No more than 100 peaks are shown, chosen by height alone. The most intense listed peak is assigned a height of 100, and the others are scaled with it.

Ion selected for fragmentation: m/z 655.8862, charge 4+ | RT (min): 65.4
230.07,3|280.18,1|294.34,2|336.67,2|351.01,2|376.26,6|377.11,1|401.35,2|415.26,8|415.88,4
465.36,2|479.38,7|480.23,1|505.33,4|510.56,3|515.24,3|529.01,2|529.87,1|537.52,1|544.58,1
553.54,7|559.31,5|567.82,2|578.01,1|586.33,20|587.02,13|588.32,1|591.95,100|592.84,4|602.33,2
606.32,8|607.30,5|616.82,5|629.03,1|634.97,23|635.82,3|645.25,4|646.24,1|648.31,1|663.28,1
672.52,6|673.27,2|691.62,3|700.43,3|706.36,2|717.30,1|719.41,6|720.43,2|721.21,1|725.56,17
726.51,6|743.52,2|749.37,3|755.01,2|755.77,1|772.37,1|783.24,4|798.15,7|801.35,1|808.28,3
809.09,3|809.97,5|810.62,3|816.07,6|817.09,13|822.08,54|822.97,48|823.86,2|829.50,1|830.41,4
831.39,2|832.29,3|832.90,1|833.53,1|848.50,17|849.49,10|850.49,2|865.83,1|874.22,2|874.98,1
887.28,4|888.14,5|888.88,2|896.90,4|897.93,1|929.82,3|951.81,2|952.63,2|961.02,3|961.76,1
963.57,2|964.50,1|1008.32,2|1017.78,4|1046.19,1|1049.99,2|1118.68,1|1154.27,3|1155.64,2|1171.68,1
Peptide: [+229.1629]-K[+229.1629]IEQVDK[+229.1629]EDEITEK[+229.1629]
Estimated confidence: secure
Mass error: +0.6 ppm
Explained intensity: 43%
From protein: Nucleolar protein 58 (NOP58, Q9Y2X3)
Location: 444-457
Species: Homo sapiens
Neutral mass: 2619.516 Da
Residues whose order the peaks leave open: K1-I2, Q4-D6, K7-E8
Fragment annotation: y1 (376.26), y2 (505.33), y3 (606.32), y4 (719.41), y5 (848.50), y6 (963.57), y8++ (725.56), y12++ (961.02), b2 (700.43), b3++ (415.26), b6++ (586.33), b9+++ (591.95), y5-H2O (830.41), a1 (559.31), a2 (672.52), b10+++ or y12-H2O+++ (634.97), y1 isotope (377.11), y4 isotope (720.43), y5 isotope (849.49), y6 isotope (964.50)

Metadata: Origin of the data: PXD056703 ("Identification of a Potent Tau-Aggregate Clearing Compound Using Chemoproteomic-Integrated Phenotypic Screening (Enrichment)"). Sample species: Homo sapiens. Experimental condition: strain: SH-SY5Y; material: cell lysate; extract: streptavidin enrichment of probe-labelled proteins. Digestion: trypsin. The peptide ions were fragmented by CID; the mass spectrometer was Orbitrap Fusion Lumos. Low-resolution MS/MS; allow 0.5 m/z on fragment masses.